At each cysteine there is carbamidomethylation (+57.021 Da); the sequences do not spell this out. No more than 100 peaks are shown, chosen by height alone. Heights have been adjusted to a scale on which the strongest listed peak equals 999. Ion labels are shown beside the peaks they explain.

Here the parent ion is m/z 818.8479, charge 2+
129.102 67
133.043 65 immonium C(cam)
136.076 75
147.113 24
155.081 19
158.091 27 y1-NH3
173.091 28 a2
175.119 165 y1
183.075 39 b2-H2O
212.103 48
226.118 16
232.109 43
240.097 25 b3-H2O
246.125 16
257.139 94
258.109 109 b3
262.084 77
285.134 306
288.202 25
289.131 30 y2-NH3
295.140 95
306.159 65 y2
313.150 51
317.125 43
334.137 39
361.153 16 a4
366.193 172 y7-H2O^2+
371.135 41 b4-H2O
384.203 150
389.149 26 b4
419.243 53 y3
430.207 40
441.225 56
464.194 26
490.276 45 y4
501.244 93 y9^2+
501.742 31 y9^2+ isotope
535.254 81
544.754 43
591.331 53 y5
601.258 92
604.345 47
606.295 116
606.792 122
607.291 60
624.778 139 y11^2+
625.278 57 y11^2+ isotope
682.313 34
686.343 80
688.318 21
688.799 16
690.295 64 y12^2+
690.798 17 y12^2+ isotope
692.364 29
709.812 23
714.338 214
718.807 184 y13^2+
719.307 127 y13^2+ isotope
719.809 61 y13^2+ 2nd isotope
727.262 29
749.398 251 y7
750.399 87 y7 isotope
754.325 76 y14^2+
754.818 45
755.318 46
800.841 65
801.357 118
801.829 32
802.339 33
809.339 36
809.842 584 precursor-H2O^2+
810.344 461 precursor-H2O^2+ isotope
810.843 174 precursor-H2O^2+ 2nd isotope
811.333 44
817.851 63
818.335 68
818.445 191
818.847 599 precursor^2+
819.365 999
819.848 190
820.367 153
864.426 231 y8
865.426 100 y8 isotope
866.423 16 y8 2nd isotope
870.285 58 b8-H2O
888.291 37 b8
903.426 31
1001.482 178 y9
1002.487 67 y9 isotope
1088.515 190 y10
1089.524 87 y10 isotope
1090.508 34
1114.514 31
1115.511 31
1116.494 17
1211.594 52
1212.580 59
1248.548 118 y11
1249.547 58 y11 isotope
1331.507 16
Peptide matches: {"EAGMCSHDGTTALMR": 0.99}
Elemental formula: C63H105N21O24S3; Share of listed intensity explained: 52%; Bond coverage: 13 of 14; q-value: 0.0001; Species: Giardia intestinalis; Observed mass: 1635.681 Da; Order not fixed by the main ion series: G9-T10

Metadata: organism=Giardia lamblia ATCC 50803. The sample: material: trophozoite cells; medium: TYI-S-33; strain: WB-C6; genotype: parental, metronidazole sensitive. Proteins were subjected to digestion with trypsin. MS instrument: Q Exactive Plus | fragmentation: HCD.